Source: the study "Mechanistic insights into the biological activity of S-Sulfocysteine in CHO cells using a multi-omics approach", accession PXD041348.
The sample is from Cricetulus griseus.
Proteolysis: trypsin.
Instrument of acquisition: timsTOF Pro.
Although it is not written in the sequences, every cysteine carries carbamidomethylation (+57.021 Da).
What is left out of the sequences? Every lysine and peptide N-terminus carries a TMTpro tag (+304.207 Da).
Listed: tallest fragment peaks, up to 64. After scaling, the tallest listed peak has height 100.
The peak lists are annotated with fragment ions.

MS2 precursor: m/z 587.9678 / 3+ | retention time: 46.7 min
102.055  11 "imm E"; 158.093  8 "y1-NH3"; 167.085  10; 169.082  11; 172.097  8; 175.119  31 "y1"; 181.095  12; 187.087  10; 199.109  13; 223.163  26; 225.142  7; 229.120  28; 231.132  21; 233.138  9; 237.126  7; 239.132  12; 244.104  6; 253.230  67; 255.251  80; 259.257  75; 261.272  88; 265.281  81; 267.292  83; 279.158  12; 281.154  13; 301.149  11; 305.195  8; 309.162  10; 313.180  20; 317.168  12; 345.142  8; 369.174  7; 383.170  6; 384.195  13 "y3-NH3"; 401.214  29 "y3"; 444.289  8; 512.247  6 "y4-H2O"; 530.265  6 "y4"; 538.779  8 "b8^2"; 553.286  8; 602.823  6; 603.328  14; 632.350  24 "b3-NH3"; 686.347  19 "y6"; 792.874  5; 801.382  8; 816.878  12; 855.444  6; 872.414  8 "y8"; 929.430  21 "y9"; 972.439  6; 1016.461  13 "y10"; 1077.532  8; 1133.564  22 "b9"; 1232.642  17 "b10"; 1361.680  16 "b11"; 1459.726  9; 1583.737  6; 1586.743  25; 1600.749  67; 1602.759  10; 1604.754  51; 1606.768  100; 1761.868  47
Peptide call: RMGPSGGEGVEPER (confidence 0.99)
Mods: only the fixed ones | Monoisotopic mass: 1760.8800 Da | Error: +0.9 ppm | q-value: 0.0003 | Cleavage: one end was not made by the enzyme